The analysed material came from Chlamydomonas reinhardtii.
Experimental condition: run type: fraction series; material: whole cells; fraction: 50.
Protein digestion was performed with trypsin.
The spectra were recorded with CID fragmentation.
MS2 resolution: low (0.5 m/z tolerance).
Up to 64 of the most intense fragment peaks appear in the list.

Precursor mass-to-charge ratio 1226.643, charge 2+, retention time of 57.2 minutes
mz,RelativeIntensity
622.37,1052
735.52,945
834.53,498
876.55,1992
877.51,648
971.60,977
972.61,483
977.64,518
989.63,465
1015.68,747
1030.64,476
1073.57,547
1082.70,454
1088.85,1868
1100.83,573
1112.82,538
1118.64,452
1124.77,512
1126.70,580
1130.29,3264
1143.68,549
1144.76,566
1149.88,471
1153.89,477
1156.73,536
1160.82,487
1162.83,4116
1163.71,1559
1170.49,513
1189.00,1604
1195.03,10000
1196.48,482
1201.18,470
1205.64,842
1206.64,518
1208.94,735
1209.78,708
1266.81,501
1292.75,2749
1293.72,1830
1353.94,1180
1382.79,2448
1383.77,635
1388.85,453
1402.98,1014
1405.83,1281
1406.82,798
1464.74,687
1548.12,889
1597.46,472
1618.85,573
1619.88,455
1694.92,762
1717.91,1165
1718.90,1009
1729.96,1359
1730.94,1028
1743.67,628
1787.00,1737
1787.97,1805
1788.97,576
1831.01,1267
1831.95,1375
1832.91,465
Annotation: 622.37 y6 | 735.52 y7 | 834.53 y8 | 971.60 y9 | 972.61 y9 iso1 | 1030.64 b10-NH3 | 1088.85 y21 2+ | 1118.64 y10 | 1143.68 b11-NH3 | 1205.64 y11 | 1206.64 y11 iso1 | 1292.75 y12 | 1293.72 y12 iso1 | 1388.85 y13-NH3 | 1405.83 y13 | 1406.82 y13 iso1 | 1464.74 b14-NH3 | 1618.85 b15 | 1619.88 b15 iso1 | 1717.91 b16 | 1718.90 b16 iso1 | 1729.96 y16 | 1730.94 y16 iso1 | 1787.00 y17 | 1787.97 y17 iso1 | 1831.01 b17 | 1831.95 b17 iso1
Rank 1: IYFGNAGPNLISSFHVIGGVFDK
How sure: 90%
Mods: none
Molecular formula: C116H170N28O31
Share of listed intensity explained: 40%
Protein: Copper-containing nitrite reductase (CHLRE_08g360550v5, A0A2K3DGH0)
Organism: Chlamydomonas reinhardtii
Neutral mass: 2451.271 Da